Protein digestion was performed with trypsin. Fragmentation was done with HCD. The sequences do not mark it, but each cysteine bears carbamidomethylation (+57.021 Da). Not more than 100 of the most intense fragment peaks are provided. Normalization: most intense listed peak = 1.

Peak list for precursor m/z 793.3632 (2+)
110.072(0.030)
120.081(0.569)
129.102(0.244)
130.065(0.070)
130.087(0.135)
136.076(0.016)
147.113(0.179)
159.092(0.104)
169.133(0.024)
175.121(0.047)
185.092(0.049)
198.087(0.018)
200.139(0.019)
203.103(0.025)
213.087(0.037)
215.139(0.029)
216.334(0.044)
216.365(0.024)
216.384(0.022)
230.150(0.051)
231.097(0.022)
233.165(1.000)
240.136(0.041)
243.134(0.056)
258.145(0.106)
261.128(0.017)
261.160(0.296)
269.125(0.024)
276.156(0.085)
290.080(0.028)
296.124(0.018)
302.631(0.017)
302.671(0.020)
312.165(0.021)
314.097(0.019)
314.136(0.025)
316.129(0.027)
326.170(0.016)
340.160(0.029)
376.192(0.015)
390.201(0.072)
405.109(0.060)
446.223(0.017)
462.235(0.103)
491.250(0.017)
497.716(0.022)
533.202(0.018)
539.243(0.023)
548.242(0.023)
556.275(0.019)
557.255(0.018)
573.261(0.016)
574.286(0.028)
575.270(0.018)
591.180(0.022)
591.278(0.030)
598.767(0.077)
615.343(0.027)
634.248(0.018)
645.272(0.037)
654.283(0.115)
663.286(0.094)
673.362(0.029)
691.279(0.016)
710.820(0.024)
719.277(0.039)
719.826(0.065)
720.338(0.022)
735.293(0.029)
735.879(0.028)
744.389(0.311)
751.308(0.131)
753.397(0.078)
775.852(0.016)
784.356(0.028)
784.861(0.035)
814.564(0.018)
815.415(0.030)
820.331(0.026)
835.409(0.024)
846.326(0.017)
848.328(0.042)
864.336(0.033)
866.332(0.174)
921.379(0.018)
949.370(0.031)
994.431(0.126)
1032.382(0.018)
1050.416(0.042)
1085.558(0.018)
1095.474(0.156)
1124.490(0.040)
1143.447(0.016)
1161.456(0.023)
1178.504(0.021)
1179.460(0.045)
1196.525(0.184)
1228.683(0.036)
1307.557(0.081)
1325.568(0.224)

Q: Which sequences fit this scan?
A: FIETTKDCEWEK (very strong, 99%)

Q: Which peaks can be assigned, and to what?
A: {"147.11": "y1", "276.16": "y2", "462.24": "y3", "591.28": "y4", "751.31": "y5", "866.33": "y6", "994.43": "y7", "497.72": "y7^2+", "1095.47": "y8", "548.24": "y8^2+", "1196.53": "y9", "598.77": "y9^2+", "1325.57": "y10", "663.29": "y10^2+", "719.83": "y11^2+", "261.16": "b2", "390.20": "b3", "491.25": "b4", "1124.49": "b9", "129.10": "y1-H2O", "130.09": "y1-NH3", "258.15": "y2-H2O", "573.26": "y4-H2O", "848.33": "y6-H2O", "539.24": "y8-H2O^2+", "1178.50": "y9-H2O", "1307.56": "y10-H2O", "654.28": "y10-H2O^2+", "710.82": "y11-H2O^2+", "574.29": "b5-H2O", "233.17": "a2", "784.36": "parent-H2O^2+", "185.09": "internal TT-H2O", "203.10": "internal TT", "213.09": "internal ET-H2O", "215.14": "internal IE-CO", "230.15": "internal TK", "231.10": "internal ET", "243.13": "internal IE", "290.08": "internal CE", "316.13": "internal EW", "405.11": "internal DCE", "446.22": "internal TTKD", "533.20": "internal KDCE", "120.08": "immonium F", "159.09": "immonium W", "784.86": "parent-H2O^2+ isotope"}

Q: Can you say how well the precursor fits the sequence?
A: The error is -0.7 ppm relative to the theoretical m/z of 793.3638.

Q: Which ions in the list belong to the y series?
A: y1, y2, y3, y4, y5, y6, y7, y8, y9, y10 and y11.

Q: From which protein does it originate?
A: UTP--glucose-1-phosphate uridylyltransferase (EmuJ_000843500, A0A068Y7S5), residues 52 to 63.

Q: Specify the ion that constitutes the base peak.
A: The ion a2 accounts for m/z 233.165: the first 2 residues (FI), charge 1+, minus CO.